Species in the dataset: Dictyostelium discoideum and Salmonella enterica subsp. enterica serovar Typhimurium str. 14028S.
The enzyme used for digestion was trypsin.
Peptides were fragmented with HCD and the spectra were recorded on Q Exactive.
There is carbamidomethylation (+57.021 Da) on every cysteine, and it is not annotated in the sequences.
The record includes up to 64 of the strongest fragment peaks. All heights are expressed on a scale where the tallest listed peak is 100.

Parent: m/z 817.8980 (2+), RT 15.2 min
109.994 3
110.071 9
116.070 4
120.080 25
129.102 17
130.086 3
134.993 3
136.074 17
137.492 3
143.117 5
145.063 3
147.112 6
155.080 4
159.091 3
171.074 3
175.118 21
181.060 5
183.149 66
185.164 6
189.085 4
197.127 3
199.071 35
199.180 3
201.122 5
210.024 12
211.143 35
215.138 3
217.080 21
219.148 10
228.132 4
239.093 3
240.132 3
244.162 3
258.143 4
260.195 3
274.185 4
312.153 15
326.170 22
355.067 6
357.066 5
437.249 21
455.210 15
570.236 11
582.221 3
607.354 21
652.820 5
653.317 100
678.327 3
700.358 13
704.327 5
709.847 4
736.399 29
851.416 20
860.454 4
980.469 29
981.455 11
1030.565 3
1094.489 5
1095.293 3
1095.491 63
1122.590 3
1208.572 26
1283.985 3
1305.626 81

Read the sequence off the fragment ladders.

A precursor at m/z 817.8980 with charge 2+ means a neutral mass of 1633.781 Da.

y fragments, read from the C-terminus, starting with one water and one proton (19.018):
y1 175.118: +156.100 = R
y2 274.185: +99.067 = V
y3 437.249: +163.064 = Y
y5 607.354: +170.105 = a gap consistent with A + V, or G + L/I
y6 736.399: +129.045 = E
y7 851.416: +115.017 = a gap consistent with D
y8 980.469: +129.053 = E
y9 1095.491: +115.022 = D
y10 1208.572: +113.081 = L/I
y11 1305.626: +97.054 = P
Final y -> MH+: 329.16 = a stretch of undetermined residues

Sequence with mass gaps: <gap 329.16>PLDE<gap 115.017>E<gap 170.105>YVR. Any L could be I.

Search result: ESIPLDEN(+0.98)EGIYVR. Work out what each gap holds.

329.16 Da is ESI, whose residues add up to 329.159.
115.017 Da is N(+0.98), whose residues add up to 115.027.
170.105 Da is GI, whose residues add up to 170.106.
Whole peptide: calculated 1633.784 Da, measured 1633.781.

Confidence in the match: secure, 99%
Ion assignments:
175.12  y1
274.19  y2
437.25  y3
607.35  y5
736.40  y6
851.42  y7
980.47  y8
1095.49  y9
1208.57  y10
1305.63  y11
653.32  y11^2
217.08  b2
199.07  b2-18
312.15  b3-18
189.09  a2
183.15  internal IP-28
201.12  internal SI
211.14  internal IP
326.17  internal PLD
455.21  internal PLDE
570.24  internal PLDEN(+0.98)
136.07  imm. Y